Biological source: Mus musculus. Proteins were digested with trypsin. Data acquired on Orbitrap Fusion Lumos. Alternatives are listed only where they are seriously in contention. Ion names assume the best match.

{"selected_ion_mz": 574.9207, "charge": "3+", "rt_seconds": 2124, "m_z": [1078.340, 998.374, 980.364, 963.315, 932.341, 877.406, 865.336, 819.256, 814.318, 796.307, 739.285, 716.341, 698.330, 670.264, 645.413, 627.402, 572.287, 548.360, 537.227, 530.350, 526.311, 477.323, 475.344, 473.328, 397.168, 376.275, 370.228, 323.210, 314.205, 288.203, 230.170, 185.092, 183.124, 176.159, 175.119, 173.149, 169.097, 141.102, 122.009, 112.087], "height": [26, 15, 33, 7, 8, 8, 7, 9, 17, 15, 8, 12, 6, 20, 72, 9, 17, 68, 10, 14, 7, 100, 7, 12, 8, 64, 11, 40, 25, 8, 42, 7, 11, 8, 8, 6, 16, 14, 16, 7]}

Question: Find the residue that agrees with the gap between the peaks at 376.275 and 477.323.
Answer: Gap: 101.048 | Match: threonine (T) | Residue mass: 101.048

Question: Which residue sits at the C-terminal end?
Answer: K, lysine.

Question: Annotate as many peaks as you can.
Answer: 477.32 is y2 | 645.41 is y4 | 548.36 is y3 | 376.28 is y1 | 230.17 is whole tag | 323.21 is y4++ | 980.36 is b8-H3PO4 | 1078.34 is b8 | 314.21 is y4-H2O++ | 670.26 is b4 | 814.32 is b6 | 572.29 is b4-H3PO4 | 169.10 is internal PA | 796.31 is b6-H2O | 530.35 is y3-H2O | 141.10 is internal PA-CO | 716.34 is b6-H3PO4 | 370.23 is b2-H3PO4 | 537.23 is b3-H2O | 627.40 is y4-H2O | 739.29 is b5-H2O | 397.17 is b1 | 865.34 is b7-H3PO4 | 963.32 is b7

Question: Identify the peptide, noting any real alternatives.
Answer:
* [TMT6plex]-S[Phospho]ASDSGC[Methylthio]DPATK[TMT6plex]	high

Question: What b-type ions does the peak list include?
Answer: b1, b4, b6, b7 and b8.